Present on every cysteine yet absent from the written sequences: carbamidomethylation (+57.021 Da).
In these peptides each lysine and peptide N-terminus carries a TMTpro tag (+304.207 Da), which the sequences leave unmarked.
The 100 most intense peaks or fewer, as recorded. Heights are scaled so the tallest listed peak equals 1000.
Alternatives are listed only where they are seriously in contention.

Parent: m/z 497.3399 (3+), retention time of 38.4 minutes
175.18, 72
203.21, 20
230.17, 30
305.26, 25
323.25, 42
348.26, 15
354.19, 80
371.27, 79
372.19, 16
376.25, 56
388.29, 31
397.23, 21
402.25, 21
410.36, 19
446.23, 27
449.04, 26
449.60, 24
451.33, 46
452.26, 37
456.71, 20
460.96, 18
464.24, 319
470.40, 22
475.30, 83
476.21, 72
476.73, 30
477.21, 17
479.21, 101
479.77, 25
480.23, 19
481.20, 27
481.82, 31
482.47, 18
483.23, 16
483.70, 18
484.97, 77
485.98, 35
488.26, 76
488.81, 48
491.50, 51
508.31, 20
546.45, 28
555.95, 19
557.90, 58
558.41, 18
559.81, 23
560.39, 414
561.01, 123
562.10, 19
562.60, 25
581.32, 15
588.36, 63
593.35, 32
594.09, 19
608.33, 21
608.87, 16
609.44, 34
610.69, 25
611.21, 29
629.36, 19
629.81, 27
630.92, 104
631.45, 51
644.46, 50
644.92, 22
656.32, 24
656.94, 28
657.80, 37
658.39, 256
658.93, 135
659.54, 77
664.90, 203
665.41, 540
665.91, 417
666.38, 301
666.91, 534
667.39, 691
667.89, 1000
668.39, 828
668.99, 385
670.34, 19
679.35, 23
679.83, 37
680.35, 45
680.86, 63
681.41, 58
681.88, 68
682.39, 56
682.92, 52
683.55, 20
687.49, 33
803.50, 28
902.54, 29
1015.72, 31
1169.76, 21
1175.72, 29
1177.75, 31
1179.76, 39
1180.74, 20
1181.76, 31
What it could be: {"AVIVKPVR": "90%"}
Modifications: only the fixed ones
Chemical formula: C57[13C]14H126N14[15N]4O15
Cleavages seen: 6 of 7
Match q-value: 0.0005
Protein match: Transcription factor AP-4 (TFAP4, Q01664)
Species: Homo sapiens
Order not shown by the fragments: P6-V7
Annotation: y_1 at 175.18, y_3 at 371.27, y_3 iso1 at 372.19, b_1 at 376.25, y_4^2+ at 402.25, b_2 at 475.30, y_7^2+ at 557.90, a_3 or b_5^2+ at 560.39, b_3 at 588.36, b_7^2+ at 658.39, b_4 at 687.49, y_4 at 803.50, y_5 at 902.54, y_6 at 1015.72

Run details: The biological material was derived from Homo sapiens. Chemical proteomic (activity-based protein profiling) study of bicyclopyrrolidine acrylamide stereoprobes to find proteins they engage stereoselectively in human cancer cells, leading to a TRMT112 ligand that acts only in the METTL5 complex. These runs are fractions of one TMT multiplex from protein-directed ABPP in Ramos cells pretreated with non-alkyne competitors or DMSO and then with stereomatched alkyne probes. Conditions of this sample: strain: Ramos; material: cells; extract: streptavidin enrichment of probe-labelled proteins (protein-directed ABPP); method: TMT multiplex, MS3, Orbitrap; multiplexed conditions: DMSO or competitors FWG-1A, FWG-1B, FWG-2A, FWG-2B (50 µM, 3 h) followed by alkyne probes FWG-3A, FWG-3B, FWG-4A, FWG-4B (10 µM, 1 h); fraction: 01. Digested with trypsin. The spectra were recorded with CID fragmentation. Low-resolution MS/MS; allow 0.5 m/z on fragment masses.